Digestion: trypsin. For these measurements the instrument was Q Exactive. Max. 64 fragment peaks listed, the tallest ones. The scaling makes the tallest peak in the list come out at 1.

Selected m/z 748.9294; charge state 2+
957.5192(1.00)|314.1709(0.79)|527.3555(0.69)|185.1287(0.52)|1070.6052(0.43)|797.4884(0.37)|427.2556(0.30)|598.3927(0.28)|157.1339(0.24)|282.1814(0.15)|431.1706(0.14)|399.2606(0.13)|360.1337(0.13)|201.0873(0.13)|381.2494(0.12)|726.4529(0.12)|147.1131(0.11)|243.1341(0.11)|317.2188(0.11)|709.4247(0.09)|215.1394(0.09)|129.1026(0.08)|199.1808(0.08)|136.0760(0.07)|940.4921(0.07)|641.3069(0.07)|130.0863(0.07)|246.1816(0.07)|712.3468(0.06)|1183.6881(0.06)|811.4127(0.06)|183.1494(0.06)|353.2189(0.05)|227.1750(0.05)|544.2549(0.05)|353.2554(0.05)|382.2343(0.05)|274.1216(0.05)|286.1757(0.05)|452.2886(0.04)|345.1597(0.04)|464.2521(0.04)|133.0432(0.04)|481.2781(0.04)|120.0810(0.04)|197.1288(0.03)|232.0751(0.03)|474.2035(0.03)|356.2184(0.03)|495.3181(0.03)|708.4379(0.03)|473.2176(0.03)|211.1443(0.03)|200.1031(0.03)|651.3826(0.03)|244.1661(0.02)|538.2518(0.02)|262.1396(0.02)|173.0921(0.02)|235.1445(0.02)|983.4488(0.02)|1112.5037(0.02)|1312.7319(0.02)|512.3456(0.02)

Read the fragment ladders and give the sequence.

The neutral mass of the precursor (m/z 748.9294, 2+) is 1495.844 Da.

y series from the C-terminal end, starting value H2O + H+ (19.018):
y1 147.1131: +128.0953 = K
y2 246.1816: +99.0685 = V
y3 317.2188: +71.0372 = A
y5 527.3555: +210.1367 = possibly L/I + P (order not shown)
y6 598.3927: +71.0372 = A
y7 726.4529: +128.0602 = Q
y8 797.4884: +71.0355 = A
y9 957.5192: +160.0308 = C(+57.02)
y10 1070.6052: +113.0860 = L/I
y11 1183.6881: +113.0829 = L/I
y12 1312.7319: +129.0438 = E
End of the y ladder to MH+: 184.12 = possibly A + L/I (order not shown)

b fragments, read from the N-terminus, starting with one proton (1.007):
b2 185.1287: +184.1214 = possibly A + L/I (order not shown)
b3 314.1709: +129.0422 = E
b4 427.2556: +113.0847 = L/I

The steps fix [gap 184.1214]ELLC(+57.02)AQA[gap 210.1367]AVK, where a mass stands for residues that they leave open. I and L are not distinguished.

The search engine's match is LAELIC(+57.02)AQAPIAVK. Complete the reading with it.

184.1214: LA, 184.121 by calculation
210.1367: PI, 210.137 by calculation
The whole peptide comes to 1495.843 Da, against 1495.844 measured.

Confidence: 0.99
Fragment annotation:
| m/z | ion |
|---|---|
| 129.1026 | y1-H2O+ |
| 130.0863 | y1-NH3+ |
| 133.0432 | Imm-C(cam) |
| 147.1131 | y1+ |
| 157.1339 | a2+ |
| 173.0921 | int AE-CO |
| 183.1494 | int PI-CO |
| 185.1287 | b2+ |
| 199.1808 | int LI-CO |
| 200.1031 | int AQ |
| 201.0873 | int AE |
| 211.1443 | int PI |
| 215.1394 | int EL-CO |
| 227.1750 | int LI |
| 232.0751 | int C(+57.02)A |
| 243.1341 | int EL |
| 246.1816 | y2+ |
| 274.1216 | int IC(+57.02) |
| 282.1814 | int API |
| 286.1757 | a3+ |
| 314.1709 | b3+ |
| 317.2188 | y3+ |
| 345.1597 | int IC(+57.02)A |
| 353.2189 | int APIA |
| 356.2184 | int ELI |
| 360.1337 | int C(+57.02)AQ |
| 381.2494 | int PIAV |
| 399.2606 | a4+ |
| 427.2556 | b4+ |
| 431.1706 | int C(+57.02)AQA |
| 473.2176 | int IC(+57.02)AQ |
| 527.3555 | y5+ |
| 598.3927 | y6+ |
| 709.4247 | y7-NH3+ |
| 726.4529 | y7+ |
| 797.4884 | y8+ |
| 940.4921 | y9-NH3+ |
| 957.5192 | y9+ |
| 1070.6052 | y10+ |
| 1183.6881 | y11+ |
| 1312.7319 | y12+ |